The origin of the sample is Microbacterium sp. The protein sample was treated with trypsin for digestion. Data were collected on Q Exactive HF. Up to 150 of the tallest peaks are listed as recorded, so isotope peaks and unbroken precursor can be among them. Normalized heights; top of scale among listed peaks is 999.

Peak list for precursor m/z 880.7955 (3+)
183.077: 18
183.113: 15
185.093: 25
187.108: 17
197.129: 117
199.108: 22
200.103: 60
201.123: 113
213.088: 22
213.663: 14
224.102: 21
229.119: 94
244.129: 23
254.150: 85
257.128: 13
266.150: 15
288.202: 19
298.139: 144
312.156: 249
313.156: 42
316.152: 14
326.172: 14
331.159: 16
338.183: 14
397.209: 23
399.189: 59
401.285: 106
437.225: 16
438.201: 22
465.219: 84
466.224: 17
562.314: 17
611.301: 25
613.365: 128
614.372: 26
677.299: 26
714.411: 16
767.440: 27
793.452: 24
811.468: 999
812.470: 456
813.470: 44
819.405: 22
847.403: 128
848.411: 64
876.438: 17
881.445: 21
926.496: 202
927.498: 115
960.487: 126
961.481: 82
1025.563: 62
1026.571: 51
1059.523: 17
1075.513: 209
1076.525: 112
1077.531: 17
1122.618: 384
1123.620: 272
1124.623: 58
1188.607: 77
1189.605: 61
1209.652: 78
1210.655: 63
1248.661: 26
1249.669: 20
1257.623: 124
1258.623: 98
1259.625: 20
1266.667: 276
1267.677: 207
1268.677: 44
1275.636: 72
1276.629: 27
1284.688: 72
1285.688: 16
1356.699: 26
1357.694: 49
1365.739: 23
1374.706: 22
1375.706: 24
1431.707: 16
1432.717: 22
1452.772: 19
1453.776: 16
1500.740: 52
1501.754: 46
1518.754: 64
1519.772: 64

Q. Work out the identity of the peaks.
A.
b2-NH3: 183.08
internal LS-H2O: 183.11
internal SP: 185.09
internal SV: 187.11
internal PV: 197.13
internal PT: 199.11
b2: 200.10
internal LS: 201.12
internal PD: 213.09
internal ID: 229.12
internal SVG: 244.13
y2: 288.20
internal DLS-H2O: 298.14
internal PVD: 312.16
internal PVD M+1: 313.16
internal DLS: 316.15
internal PDI: 326.17
internal SVGS: 331.16
internal SPVD: 399.19
y3: 401.29
a4: 437.23
b4: 465.22
b4 M+1: 466.22
internal PDGLID: 611.30
y5: 613.37
y5 M+1: 614.37
b6: 677.30
y6: 714.41
y7-H2O: 793.45
y7: 811.47
y7 M+1: 812.47
y7 M+2: 813.47
a8: 819.41
b8: 847.40
b8 M+1: 848.41
y8: 926.50
y8 M+1: 927.50
b9: 960.49
b9 M+1: 961.48
y9: 1025.56
y9 M+1: 1026.57
b10: 1075.51
b10 M+1: 1076.53
b10 M+2: 1077.53
y10: 1122.62
y10 M+1: 1123.62
y10 M+2: 1124.62
b11: 1188.61
b11 M+1: 1189.61
y11: 1209.65
y11 M+1: 1210.66
y12-H2O: 1248.66
y12-H2O M+1: 1249.67
b12-H2O: 1257.62
b12-H2O M+1: 1258.62
b12-H2O M+2: 1259.63
y12: 1266.67
y12 M+1: 1267.68
y12 M+2: 1268.68
b12: 1275.64
b12 M+1: 1276.63
b13-H2O: 1356.70
b13-NH3: 1357.69
y13: 1365.74
b13: 1374.71
b13 M+1: 1375.71
b14: 1431.71
b14 M+1: 1432.72
y14: 1452.77
y14 M+1: 1453.78
b15-H2O: 1500.74
b15-H2O M+1: 1501.75
b15: 1518.75

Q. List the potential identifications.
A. AQQHPDGLIDLSVGSPVDPTPDIIR (99%)

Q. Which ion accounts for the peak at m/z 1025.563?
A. Ion: y9. m/z: 1025.563. Corresponds to the last 9 residues (VDPTPDIIR), charge 1+.

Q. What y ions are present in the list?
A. y2, y3, y5, y6, y7, y8, y9, y10, y11, y12, y13 and y14.

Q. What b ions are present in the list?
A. b2, b4, b6, b8, b9, b10, b11, b12, b13, b14 and b15.